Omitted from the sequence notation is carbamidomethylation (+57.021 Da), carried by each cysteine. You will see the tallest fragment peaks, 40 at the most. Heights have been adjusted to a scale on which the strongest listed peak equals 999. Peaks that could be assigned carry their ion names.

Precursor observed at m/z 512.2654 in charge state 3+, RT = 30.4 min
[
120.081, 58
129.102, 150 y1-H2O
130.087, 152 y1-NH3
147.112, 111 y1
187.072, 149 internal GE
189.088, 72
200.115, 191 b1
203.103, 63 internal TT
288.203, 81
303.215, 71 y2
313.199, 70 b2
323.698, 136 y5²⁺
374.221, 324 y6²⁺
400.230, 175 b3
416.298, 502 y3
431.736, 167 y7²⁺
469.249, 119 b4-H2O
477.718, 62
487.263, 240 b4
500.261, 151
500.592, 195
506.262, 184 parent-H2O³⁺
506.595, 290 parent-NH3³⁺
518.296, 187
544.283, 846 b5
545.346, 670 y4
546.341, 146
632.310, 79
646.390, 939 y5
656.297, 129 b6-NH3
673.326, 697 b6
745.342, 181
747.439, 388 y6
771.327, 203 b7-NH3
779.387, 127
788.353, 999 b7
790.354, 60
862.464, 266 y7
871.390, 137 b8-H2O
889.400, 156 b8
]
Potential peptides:
* (carb)-RLSSGEDTTELRK | high, 99%
PTMs: carbamylation on the N-terminus | Elemental formula: C61H107N21O25 | Share of listed intensity explained: 86% | Bonds covered: 12 of 12 | Source protein: RNA-binding protein 27 (RBM27, Q9P2N5) | Protein positions: 912-924 | Precursor neutral mass: 1533.774 Da | Order not fixed by the main ion series: none

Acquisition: Organism of origin: Homo sapiens. Digestion: trypsin. Fragmented by HCD.